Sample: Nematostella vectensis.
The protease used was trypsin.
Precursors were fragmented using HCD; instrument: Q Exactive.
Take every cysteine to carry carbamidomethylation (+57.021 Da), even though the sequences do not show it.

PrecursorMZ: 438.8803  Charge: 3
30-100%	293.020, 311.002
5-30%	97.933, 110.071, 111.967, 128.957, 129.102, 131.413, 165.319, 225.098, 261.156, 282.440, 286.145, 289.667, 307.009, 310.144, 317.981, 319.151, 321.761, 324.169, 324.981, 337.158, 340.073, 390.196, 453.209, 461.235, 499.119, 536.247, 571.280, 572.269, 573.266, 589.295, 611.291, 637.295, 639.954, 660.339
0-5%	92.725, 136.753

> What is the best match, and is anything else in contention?
1. HSVETTAQAENK - 0.99

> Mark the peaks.
110.071 = Imm-H, 129.102 = y1-H2O, 225.098 = b2, 261.156 = y2, 286.145 = y5-H2O++, 319.151 = b6-H2O++, 324.169 = b3, 390.196 = y3, 453.209 = b4, 461.235 = y4, 536.247 = b5-H2O, 571.280 = y5-H2O, 572.269 = y5-NH3, 589.295 = y5, 637.295 = b6-H2O, 660.339 = y6

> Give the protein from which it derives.
H(+)-transporting two-sector ATPase (NEMVEDRAFT_v1g246966, A7SRN1), residues 551 to 562.